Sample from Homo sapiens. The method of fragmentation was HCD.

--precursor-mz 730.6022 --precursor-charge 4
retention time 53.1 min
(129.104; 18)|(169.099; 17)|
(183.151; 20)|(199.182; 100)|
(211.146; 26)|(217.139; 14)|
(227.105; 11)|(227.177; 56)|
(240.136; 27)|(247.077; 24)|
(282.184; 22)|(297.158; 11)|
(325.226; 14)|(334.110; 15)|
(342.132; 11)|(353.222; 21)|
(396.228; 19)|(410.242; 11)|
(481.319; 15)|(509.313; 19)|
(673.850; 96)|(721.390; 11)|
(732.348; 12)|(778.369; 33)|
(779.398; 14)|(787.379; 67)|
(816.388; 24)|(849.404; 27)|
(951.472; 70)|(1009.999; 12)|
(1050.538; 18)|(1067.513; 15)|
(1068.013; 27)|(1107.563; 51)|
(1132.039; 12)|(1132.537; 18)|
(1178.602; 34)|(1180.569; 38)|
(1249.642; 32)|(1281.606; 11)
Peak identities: 778.369 y6+ | 849.404 y7+ | 1009.999 y17++ | 1067.513 y18++ | 1132.039 y19++ | 1180.569 y20++ | 787.379 y20+++ | 816.388 y21+++ | 1281.606 y22++ | 227.177 b2+ | 199.182 a2+ | 334.110 internal MDS | 342.132 internal PED | 1068.013 y18++ isotope | 1132.537 y19++ isotope
Leading candidate: ILMDSPEDADLFHSEEIKAPEKEEF [good, 90%]
Modifications: none | Calculated monoisotopic mass: 2918.3532 Da | Precursor error: +9.1 ppm | Bond coverage: 9 of 24 | From protein: 5'-AMP-activated protein kinase subunit beta-1 (PRKAB1, Q9Y478) | Residues: 36-60 | Observed mass: 2918.380 Da